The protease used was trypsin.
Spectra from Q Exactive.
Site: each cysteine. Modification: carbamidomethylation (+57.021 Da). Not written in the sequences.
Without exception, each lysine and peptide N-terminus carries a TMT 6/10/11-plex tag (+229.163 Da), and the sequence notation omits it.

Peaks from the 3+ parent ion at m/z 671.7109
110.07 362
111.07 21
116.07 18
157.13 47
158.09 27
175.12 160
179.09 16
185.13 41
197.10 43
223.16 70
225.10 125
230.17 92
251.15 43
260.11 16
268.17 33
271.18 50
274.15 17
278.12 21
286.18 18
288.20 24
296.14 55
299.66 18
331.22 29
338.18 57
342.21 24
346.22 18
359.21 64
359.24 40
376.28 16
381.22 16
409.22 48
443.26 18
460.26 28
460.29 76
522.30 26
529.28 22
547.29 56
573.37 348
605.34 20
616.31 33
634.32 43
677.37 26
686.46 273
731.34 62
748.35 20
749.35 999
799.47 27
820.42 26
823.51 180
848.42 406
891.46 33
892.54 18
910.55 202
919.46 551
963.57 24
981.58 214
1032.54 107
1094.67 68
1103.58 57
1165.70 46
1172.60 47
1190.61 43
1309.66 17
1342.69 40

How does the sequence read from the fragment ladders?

Precursor at m/z 671.7109 and 3+, hence neutral mass 2012.111 Da.

We read the y series from the C-terminus, starting from water plus a proton (19.018):
y1 175.12: +156.10 = R
y2 288.20: +113.08 = L/I
y3 359.24: +71.04 = A
y4 460.29: +101.05 = T
y5 573.37: +113.08 = L/I
y6 686.46: +113.09 = L/I
y7 823.51: +137.05 = H
y8 910.55: +87.04 = S
y9 981.58: +71.03 = A
y10 1094.67: +113.09 = L/I
y11 1165.70: +71.03 = A
Step from the final y ion to the whole peptide (MH+): 847.42 = a gap of unknown composition

The b series is read from the N-terminus and starts from a proton (1.007):
b1 359.21: +358.20 = E with the terminal +229.16
b2 460.26: +101.05 = T
b3 547.29: +87.03 = S
b4 634.32: +87.03 = S
b5 749.35: +115.03 = D
b6 848.42: +99.07 = V
b7 919.46: +71.04 = A
b8 1032.54: +113.08 = L/I
b9 1103.58: +71.04 = A
b10 1190.61: +87.03 = S

For the matched peptide, ETSSDVALASHILTALR, the calculated mass is 2012.111 Da. Caveat: nothing in these steps tells L from I.

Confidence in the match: 99%
Explained peaks: 110.07 (immonium H), 157.13 (AL-CO internal), 175.12 (y1), 185.13 (AL internal), 197.10 (SH-CO internal), 223.16 (HI-CO internal), 225.10 (SH internal), 230.17 (tag ion), 251.15 (HI internal), 268.17 (LTA-H2O internal), 271.18 (y2-NH3), 278.12 (ASH-H2O internal), 286.18 (LTA internal), 288.20 (y2), 296.14 (ASH internal), 331.22 (a1), 338.18 (SHI internal), 342.21 (y3-NH3), 359.21 (b1), 359.24 (y3), 409.22 (LASH internal), 443.26 (y4-NH3), 460.26 (b2), 460.29 (y4), 529.28 (b3-H2O), 547.29 (b3), 573.37 (y5), 616.31 (b4-H2O), 634.32 (b4), 686.46 (y6), 731.34 (b5-H2O), 749.35 (b5), 820.42 (a6), 823.51 (y7), 848.42 (b6), 891.46 (a7), 892.54 (y8-H2O), 910.55 (y8), 919.46 (b7), 963.57 (y9-H2O), 981.58 (y9), 1032.54 (b8), 1094.67 (y10), 1103.58 (b9), 1165.70 (y11), 1172.60 (b10-H2O), 1190.61 (b10), 1309.66 (b11-H2O)